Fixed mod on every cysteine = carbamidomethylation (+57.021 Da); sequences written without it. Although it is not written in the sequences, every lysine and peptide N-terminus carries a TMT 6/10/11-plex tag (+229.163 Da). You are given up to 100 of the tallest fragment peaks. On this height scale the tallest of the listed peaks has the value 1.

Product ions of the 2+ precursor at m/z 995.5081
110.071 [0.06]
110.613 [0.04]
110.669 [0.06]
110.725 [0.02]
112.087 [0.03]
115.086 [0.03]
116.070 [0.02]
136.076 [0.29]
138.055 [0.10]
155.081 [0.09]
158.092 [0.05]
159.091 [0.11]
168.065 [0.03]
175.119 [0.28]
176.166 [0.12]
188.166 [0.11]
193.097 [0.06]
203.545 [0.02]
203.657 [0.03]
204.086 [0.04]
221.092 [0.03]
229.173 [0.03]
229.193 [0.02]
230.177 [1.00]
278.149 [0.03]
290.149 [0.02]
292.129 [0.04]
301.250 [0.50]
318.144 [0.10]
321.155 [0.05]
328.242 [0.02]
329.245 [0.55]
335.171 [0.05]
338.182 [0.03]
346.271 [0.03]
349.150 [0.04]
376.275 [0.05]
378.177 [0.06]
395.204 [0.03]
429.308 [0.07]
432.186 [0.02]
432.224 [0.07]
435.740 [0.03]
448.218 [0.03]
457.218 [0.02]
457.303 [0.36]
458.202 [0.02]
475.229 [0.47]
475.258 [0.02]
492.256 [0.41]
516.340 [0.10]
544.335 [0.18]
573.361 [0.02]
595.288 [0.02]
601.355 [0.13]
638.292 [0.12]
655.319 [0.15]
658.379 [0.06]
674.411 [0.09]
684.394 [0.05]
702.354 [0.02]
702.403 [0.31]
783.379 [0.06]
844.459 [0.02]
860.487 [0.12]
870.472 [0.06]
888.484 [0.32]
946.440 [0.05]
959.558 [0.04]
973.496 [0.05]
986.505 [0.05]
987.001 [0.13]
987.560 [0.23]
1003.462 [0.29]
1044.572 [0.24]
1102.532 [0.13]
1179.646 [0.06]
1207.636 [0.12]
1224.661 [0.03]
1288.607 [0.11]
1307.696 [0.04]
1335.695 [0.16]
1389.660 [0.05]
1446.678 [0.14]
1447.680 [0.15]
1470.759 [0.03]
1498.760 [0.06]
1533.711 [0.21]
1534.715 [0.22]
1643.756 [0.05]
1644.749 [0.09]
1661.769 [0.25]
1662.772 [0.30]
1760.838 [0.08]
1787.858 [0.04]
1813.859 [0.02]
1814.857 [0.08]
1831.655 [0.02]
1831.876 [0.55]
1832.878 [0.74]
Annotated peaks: y1 = 175.119, y2 = 338.182, y3 = 395.204, y4 = 492.256, y5 = 655.319, y6 = 783.379, y7 = 946.440, y8 = 1003.462, y9 = 1102.532, y10 = 1288.607, y11 = 1389.660, y12 = 1446.678, y13 = 1533.711, y14 = 1661.769, b1 = 329.245, b2 = 457.303, b3 = 544.335, b4 = 601.355, b5 = 702.403, b6 = 888.484, b7 = 987.560, b8 = 1044.572, b9 = 1207.636, b10 = 1335.695, b11 = 1498.760, y1-NH3 = 158.092, y2-NH3 = 321.155, y3-NH3 = 378.177, y4-NH3 = 475.229, y5-NH3 = 638.292, y14-H2O = 1643.756, y14-NH3 = 1644.749, b5-H2O = 684.394, b6-H2O = 870.472, a2 = 429.308, a3 = 516.340, a6 = 860.487, a7 = 959.558, a10 = 1307.696, a11 = 1470.759, p-H2O^2 = 986.505, p-NH3^2 = 987.001, internal-PG = 155.081, internal-GY-CO = 193.097, internal-GY = 221.092, internal-YQ = 292.129, internal-YPG = 318.144, internal-GYQ = 349.150, internal-SGTW = 432.186, internal-VGYQ = 448.218, imm(R-NH3) = 112.087, imm(Y) = 136.076, imm(W) = 159.091, y12 iso1 = 1447.680, y13 iso1 = 1534.715, y14 iso1 = 1662.772
Top candidate: VQSGTWVGYQYPGYR
Estimated confidence: 99%
Could also be: nothing close
Molecular formula: C90[13C]4H133N22[15N]O25
Calculated monoisotopic mass: 1988.9948 Da
Mass error: +3.5 ppm
Explained intensity: 64%
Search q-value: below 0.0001
From protein: Beta-crystallin B2 (Crybb2, P62696)
Protein positions: 146-160
Organism: Mus musculus
Observed mass: 1989.002 Da
Stretches of unproven order: none

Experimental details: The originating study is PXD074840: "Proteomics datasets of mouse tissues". Species sampled: Mus musculus. Sample details: strain: C57BL/6N; sex: male and female mixed in TMT set. For digestion, trypsin was used. Measured on Orbitrap Exploris 240 (HCD).